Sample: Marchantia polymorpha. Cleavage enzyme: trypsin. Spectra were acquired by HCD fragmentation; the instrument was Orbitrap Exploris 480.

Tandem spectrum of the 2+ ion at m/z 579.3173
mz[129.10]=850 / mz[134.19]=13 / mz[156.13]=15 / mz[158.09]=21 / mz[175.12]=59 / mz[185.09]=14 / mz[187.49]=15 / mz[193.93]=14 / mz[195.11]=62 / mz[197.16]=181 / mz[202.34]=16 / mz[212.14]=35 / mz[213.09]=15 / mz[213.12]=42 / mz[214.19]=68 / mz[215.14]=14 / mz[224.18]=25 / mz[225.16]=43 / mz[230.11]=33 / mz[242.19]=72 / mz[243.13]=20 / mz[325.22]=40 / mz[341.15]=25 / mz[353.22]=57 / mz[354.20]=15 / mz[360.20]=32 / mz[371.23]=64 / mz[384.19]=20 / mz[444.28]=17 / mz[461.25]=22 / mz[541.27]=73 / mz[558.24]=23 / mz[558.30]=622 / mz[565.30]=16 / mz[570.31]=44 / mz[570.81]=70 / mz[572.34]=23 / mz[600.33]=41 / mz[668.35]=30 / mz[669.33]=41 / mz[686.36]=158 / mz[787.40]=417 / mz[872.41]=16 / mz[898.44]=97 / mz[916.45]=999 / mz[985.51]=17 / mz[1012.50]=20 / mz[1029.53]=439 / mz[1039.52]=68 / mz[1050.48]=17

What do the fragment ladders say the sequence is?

Precursor record: m/z 579.3173 | charge 2+ | neutral mass 1156.620 Da.

y ladder, starting at 19.018 for water plus a proton, read from the C-terminus:
y1 175.12: +156.10 = R
y3 360.20: +185.08 = a gap that may be A + N, or G + Q (this step gives no order)
y4 461.25: +101.05 = T
y5 558.30: +97.05 = P
y6 686.36: +128.06 = Q
y7 787.40: +101.04 = T
y8 916.45: +129.05 = E
y9 1029.53: +113.08 = L/I
The gap from the last y ion to the whole peptide (MH+) is 128.10, which corresponds to K

Take a proton (1.007) as the start and read the b series from the N-terminus:
b2 242.19: +241.18 = a gap that may be K + L/I (this step gives no order)
b3 371.23: +129.04 = E
b5 600.33: +229.10 = a gap that may be Q + T (this step gives no order)

These steps get as far as KLETQPT[185.08 Da]R, leaving the gaps open. Any L could be I.

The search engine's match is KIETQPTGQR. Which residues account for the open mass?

185.08: GQ, 185.080 by calculation
The peptide's calculated mass is 1156.620 Da.

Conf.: very high
Assigned peaks: 158.09 [y1-NH3]; 175.12 [y1]; 214.19 [a2]; 215.14 [IE-CO internal]; 224.18 [b2-H2O]; 225.16 [b2-NH3]; 230.11 [TQ internal]; 242.19 [b2]; 243.13 [IE internal]; 353.22 [b3-H2O]; 354.20 [b3-NH3]; 360.20 [y3]; 371.23 [b3]; 384.19 [QPTG internal]; 461.25 [y4]; 541.27 [y5-NH3]; 558.30 [y5]; 570.31 [parent-H2O^2+]; 570.81 [parent-NH3^2+]; 572.34 [a5]; 600.33 [b5]; 668.35 [y6-H2O]; 669.33 [y6-NH3]; 686.36 [y6]; 787.40 [y7]; 898.44 [y8-H2O]; 916.45 [y8]; 1012.50 [y9-NH3]; 1029.53 [y9]